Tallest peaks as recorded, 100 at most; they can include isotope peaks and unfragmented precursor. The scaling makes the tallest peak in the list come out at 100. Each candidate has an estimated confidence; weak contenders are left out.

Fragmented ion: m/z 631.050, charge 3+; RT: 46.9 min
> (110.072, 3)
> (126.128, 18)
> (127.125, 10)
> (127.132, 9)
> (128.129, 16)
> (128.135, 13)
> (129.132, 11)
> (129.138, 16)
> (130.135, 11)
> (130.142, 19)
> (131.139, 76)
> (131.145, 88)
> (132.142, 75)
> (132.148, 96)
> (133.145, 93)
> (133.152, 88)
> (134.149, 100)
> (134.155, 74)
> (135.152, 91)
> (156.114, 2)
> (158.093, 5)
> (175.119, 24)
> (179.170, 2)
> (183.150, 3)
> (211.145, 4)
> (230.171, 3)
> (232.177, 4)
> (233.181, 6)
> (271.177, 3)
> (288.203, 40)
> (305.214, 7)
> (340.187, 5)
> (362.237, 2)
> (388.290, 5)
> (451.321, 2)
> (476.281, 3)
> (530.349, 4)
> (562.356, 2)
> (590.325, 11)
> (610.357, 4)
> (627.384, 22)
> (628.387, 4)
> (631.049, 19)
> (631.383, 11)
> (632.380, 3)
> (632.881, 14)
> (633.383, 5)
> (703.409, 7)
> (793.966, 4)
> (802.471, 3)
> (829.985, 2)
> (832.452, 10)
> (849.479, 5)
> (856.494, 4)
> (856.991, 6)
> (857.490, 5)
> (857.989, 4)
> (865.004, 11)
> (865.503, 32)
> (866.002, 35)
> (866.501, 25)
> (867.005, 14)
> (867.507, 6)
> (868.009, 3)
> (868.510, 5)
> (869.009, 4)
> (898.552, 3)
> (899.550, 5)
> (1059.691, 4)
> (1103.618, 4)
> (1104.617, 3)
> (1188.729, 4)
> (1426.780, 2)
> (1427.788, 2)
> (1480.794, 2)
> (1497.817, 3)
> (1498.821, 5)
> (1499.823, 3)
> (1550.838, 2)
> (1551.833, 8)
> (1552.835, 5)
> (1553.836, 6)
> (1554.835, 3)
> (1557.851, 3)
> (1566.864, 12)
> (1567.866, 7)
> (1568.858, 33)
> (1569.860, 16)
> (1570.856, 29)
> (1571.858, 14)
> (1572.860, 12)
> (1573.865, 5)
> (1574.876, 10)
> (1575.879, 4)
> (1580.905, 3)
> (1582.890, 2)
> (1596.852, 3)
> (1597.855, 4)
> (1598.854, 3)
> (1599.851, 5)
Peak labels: 126.128 [reporter]; 127.125 [reporter]; 127.132 [reporter]; 128.129 [reporter]; 128.135 [reporter]; 129.132 [reporter]; 129.138 [reporter]; 130.135 [reporter]; 130.142 [reporter]; 131.139 [reporter]; 131.145 [reporter]; 132.142 [reporter]; 132.148 [reporter]; 133.145 [reporter]; 133.152 [reporter]; 134.149 [reporter]; 134.155 [reporter]; 135.152 [reporter]; 158.093 [y1-NH3]; 175.119 [y1]; 271.177 [y2-NH3]; 288.203 [y2]; 305.214 [tag ion]; 340.187 [int. PLE]; 362.237 [b1]; 476.281 [b2]; 530.349 [y6++]; 590.325 [b3]; 610.357 [y5-NH3]; 627.384 [y5]; 628.387 [y5 isotope]; 631.049 [prec+++]; 631.383 [prec+++ isotope]; 632.881 [b6++]; 633.383 [b6++ isotope]; 703.409 [b4]; 793.966 [b9-NH3++]; 802.471 [b9++]; 832.452 [b5]; 1059.691 [y6]; 1188.729 [y7]
ID: [TMTpro]-GNNLEK[TMTpro]PLELR
Match probability: 0.99
PTMs: a TMTpro tag on the N-terminus and a TMTpro tag on K6
Cleavages seen: 8 of 10
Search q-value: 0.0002
Observed mass: 1890.128 Da

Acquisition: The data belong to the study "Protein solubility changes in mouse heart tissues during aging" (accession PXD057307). The sample is from Mus musculus. Experimental condition: material: heart tissue; fraction: 40. Cleaved with trypsin. Measured on Q Exactive HF (HCD).